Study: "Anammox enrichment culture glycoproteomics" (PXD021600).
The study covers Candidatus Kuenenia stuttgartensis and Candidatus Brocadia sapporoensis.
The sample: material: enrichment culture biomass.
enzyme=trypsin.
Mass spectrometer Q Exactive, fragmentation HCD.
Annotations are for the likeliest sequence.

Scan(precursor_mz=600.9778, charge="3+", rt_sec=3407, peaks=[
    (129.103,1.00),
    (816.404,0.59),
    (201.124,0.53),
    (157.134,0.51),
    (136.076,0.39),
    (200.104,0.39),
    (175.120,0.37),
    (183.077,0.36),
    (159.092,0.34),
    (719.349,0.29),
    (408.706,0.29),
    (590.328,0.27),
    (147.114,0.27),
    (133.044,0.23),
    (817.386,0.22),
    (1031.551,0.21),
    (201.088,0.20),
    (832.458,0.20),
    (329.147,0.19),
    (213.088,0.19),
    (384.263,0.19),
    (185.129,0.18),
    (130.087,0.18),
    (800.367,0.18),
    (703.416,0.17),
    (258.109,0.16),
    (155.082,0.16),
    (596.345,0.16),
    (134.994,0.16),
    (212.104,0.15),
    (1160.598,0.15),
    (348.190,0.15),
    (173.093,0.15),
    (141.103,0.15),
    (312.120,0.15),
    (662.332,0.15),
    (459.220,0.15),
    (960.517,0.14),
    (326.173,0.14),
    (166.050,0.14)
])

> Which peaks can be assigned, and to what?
{"175.120": "y1", "590.328": "y5", "703.416": "y6", "832.458": "y7", "960.517": "y8", "1031.551": "y9", "1160.598": "y10", "200.104": "b2", "329.147": "b3", "183.077": "b2-NH3", "312.120": "b3-NH3"}

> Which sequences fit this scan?
AQEAIQEAQELAESKR (confidence 0.99)
Probably co-isolated: ALKAPDLC(cam)DPGWQNSK, 3+, precursor 600.63. Ions: y1 147.114, b2 185.129, y3 348.190, b4 384.263, b6 596.345, y5 662.332, y6 719.349, y7 816.404